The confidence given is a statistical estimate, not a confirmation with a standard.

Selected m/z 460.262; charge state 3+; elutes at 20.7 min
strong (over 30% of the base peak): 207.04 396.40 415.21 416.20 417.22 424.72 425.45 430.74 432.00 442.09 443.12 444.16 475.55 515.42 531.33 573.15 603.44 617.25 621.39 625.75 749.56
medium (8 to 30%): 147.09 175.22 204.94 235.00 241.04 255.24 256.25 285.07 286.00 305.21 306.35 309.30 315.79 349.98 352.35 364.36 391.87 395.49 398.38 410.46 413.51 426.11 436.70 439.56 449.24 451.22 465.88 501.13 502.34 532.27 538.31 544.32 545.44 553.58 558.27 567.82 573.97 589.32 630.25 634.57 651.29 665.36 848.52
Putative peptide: SFDRDKVTAIVK - near certain, 99%
Modifications: none
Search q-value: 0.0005
Protein: DNA topoisomerase 3 (topB, A0A2T5ICN5)
Position in protein: 239-250
Peak annotations: [(147.09, "y1"), (315.79, "y6(2+)"), (424.72, "b7(2+)"), (475.55, "b8(2+)"), (515.42, "y9(2+)"), (531.33, "y5"), (532.27, "y5+i"), (573.15, "y10(2+)"), (617.25, "b11(2+)"), (621.39, "b5"), (749.56, "b6"), (848.52, "b7")]

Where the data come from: Organism: Trichococcus patagoniensis. Sample details: strain: DSM 18806T; material: cells; treatment: growth at 30 °C; extract: French press lysate, in-gel tryptic digest; fraction: gel slice a. Protease used: trypsin. Data were collected with CID fragmentation on LTQ Orbitrap. Fragment masses are of low resolution, good to about 0.5 m/z.